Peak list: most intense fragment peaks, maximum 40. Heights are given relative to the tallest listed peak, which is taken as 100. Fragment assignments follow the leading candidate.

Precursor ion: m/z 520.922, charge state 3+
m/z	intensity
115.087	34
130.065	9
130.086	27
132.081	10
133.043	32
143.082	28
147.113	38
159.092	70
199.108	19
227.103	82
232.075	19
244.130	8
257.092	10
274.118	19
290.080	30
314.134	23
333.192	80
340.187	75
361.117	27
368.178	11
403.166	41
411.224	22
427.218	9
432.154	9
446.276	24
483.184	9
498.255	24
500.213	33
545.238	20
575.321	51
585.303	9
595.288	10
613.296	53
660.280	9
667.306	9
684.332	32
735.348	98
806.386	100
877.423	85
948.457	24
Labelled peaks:
int AA-CO: 115.087
y1-NH3: 130.086
imm C(cam): 133.043
int AA: 143.082
y1: 147.113
imm W: 159.092
int PE-CO: 199.108
int PE: 227.103
int AC(cam): 232.075
b2: 274.118
int C(cam)E: 290.080
int SPE: 314.134
y2: 333.192
int PEL: 340.187
int AC(cam)E: 361.117
y5++: 368.178
int C(cam)EL: 403.166
int PELA: 411.224
int SPEL: 427.218
int AAC(cam)E: 432.154
y3: 446.276
b4: 500.213
y4: 575.321
a5: 585.303
b5-H2O: 595.288
b5: 613.296
b6: 684.332
y5: 735.348
y6: 806.386
y7: 877.423
y8: 948.457
ID: WSPELAAAC(cam)ELWK
Assignment confidence: almost certain, 99%
Alternatives: none found
Mods: carbamidomethylation on C9
Calculated mass: 1559.7443 Da
Bond coverage: 10 of 12
Taxon: Synechocystis sp.
Measured neutral mass: 1559.744 Da

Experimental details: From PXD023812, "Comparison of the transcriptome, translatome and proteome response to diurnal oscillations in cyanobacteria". Derived from Synechocystis sp. PCC 6803 substr. GT-I. Recorded for this sample: strain: PCC 6803 substrain GT-I; material: cells; medium: BG-11; setting: turbidostat photobioreactor, artificial day-night light regime, 7% CO2. Protein cleavage by trypsin. Precursors were fragmented using HCD; instrument: Q Exactive HF.